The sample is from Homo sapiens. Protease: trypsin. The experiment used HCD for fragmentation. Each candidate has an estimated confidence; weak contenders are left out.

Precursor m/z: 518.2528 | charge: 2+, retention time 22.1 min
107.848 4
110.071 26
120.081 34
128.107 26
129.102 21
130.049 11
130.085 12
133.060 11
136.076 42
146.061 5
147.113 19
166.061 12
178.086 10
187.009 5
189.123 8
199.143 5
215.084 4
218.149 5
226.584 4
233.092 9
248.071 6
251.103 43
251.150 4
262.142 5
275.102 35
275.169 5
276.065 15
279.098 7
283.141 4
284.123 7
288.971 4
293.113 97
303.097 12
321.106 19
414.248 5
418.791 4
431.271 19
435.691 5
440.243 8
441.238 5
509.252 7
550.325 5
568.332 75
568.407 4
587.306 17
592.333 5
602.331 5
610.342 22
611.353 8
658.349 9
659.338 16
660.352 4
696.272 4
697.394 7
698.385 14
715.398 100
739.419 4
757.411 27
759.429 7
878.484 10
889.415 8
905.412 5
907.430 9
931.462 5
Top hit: (ac)-DYFHRGAK 99%
Molecular formula: C47H66N14O13; Calculated monoisotopic mass: 1034.4934 Da; Error: -2.2 ppm; Intensity explained: 54%; Bonds covered: 6 of 7; Source protein: Glycine amidinotransferase, mitochondrial (GATM, P50440); Location: 202-209
Interpreted peaks: imm H 110.071 | imm F 120.081 | y1-18 129.102 | a1 130.049 | y1-17 130.085 | imm Y 136.076 | y1 147.113 | y2 218.149 | y3 275.169 | a2 293.113 | b2-18 303.097 | b2 321.106 | y4-17 414.248 | y4 431.271 | int FHR 441.238 | precursor-18^2+ 509.252 | y5 568.332 | y6 715.398